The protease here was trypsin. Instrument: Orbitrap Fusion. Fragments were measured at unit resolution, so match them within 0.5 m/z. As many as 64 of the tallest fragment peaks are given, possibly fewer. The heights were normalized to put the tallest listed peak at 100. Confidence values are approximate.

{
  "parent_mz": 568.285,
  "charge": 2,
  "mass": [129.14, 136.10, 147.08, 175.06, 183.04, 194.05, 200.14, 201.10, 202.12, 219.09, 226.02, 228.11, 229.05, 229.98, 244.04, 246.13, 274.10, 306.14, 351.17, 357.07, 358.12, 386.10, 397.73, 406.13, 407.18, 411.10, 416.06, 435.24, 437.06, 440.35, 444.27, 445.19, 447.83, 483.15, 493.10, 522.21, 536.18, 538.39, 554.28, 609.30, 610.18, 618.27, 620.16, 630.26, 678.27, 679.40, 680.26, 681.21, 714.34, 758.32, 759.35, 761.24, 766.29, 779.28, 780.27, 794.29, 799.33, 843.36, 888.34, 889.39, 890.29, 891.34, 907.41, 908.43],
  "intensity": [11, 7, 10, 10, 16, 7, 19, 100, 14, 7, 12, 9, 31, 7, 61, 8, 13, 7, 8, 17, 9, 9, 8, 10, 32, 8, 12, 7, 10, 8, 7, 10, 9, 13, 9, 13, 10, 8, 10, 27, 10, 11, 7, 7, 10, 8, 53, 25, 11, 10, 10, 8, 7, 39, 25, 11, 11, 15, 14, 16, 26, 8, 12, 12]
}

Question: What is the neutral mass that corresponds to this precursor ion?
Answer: It comes to 1134.555 Da, via (m/z − 1.00728) × 2.

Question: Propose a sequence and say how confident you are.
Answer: DLQVASDYPK (99%)

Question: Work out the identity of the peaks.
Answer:
y_1	147.08
y_2	244.04
y_3	407.18
y_4	522.21
y_5	609.30
y_6	680.26
y_7	779.28
y_8	907.41
b_2	229.05
b_3	357.07
y_1-H2O	129.14
y_8-H2O	889.39
a_2	201.10
imm. Y	136.10
y_5 iso1	610.18
y_6 iso1	681.21
y_7 iso1	780.27

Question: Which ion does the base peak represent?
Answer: The peak at m/z 201.10 is assigned to a_2, which represents the first 2 residues (DL), charge 1+, minus CO.